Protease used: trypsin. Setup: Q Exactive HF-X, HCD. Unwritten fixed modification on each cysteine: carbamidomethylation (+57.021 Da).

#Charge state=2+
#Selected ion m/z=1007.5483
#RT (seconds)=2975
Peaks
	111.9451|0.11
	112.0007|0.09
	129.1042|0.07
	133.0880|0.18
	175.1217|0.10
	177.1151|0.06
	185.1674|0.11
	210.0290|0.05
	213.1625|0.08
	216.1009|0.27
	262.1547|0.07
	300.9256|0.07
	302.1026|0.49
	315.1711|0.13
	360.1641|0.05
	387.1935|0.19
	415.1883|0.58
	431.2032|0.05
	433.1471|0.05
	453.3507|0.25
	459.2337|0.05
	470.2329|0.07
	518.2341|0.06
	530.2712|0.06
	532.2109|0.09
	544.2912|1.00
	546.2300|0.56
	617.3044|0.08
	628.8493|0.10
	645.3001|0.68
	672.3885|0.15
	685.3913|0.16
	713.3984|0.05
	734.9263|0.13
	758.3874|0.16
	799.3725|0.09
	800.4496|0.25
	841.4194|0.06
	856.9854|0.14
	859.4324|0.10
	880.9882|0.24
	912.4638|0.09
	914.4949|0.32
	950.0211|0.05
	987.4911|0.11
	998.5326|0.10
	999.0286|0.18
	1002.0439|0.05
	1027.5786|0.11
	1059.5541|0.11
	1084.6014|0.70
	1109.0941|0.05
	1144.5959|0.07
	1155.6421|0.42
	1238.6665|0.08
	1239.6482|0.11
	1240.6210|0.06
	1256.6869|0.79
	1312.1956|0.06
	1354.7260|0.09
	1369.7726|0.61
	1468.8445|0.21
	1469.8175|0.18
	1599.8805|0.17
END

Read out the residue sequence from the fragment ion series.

From precursor m/z 1007.5483 and charge 2+, the neutral mass comes to 2013.082 Da.

The y series goes from the C-terminus, and its starting value is water plus a proton (19.018):
y1 175.1217: +156.1039 = R
y2 262.1547: +87.0330 = S
y(n) 544.2912: +282.1365 = an open gap
y(n) 672.3885: +128.0973 = K
y(n) 800.4496: +128.0611 = Q
y(n) 914.4949: +114.0453 = N
y(n) 1027.5786: +113.0837 = L/I
y(n) 1084.6014: +57.0228 = G
y(n) 1155.6421: +71.0407 = A
y(n) 1256.6869: +101.0448 = T
y(n) 1369.7726: +113.0857 = L/I
y(n) 1468.8445: +99.0719 = V
y(n) 1599.8805: +131.0360 = M
MH+ minus the last y ion: 414.21 = an open gap

Start at 1.007 (a proton) and follow the b series from the N-terminus:
b(n) 302.1026: +301.0953 = a gap that may be D + W (this step gives no order)
b(n) 415.1883: +113.0857 = L/I
b(n) 546.2300: +131.0417 = M
b(n) 645.3001: +99.0701 = V
b(n) 758.3874: +113.0873 = L/I
b(n) 859.4324: +101.0450 = T
b(n) 987.4911: +128.0587 = a gap that may be Q, or A + G (this step gives no order)

Together the steps give (301.0953 Da)LMVLTAGLNQK(282.1365 Da)SR, with each open stretch written as its mass. Each L may be isoleucine.

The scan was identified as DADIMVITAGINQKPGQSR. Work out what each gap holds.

The gap of 301.0953 is DAD, calculated 301.091.
The gap of 282.1365 is PGQ, calculated 282.133.
The peptide's calculated mass is 2013.031 Da.

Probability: 90%
Fragment assignments: y1 175.1217, y2 262.1547, y5 544.2912, y6 672.3885, y7 800.4496, y8 914.4949, y9 1027.5786, y10 1084.6014, y11 1155.6421, y12 1256.6869, y12^2+ 628.8493, y13 1369.7726, y13^2+ 685.3913, y14 1468.8445, y14^2+ 734.9263, y15 1599.8805, y16^2+ 856.9854, y18^2+ 950.0211, b3 302.1026, b4 415.1883, b5 546.2300, b6 645.3001, b7 758.3874, b8 859.4324, b10 987.4911, y12-H2O 1238.6665, b8-H2O 841.4194, b9-H2O 912.4638, a4 387.1935, a5 518.2341, a6 617.3044, parent-H2O^2+ 998.5326, parent-NH3^2+ 999.0286, internal-VI-CO 185.1674, internal-VI 213.1625, internal-QS 216.1009, internal-DIM 360.1641, internal-ADIM 431.2032, internal-DIMV 459.2337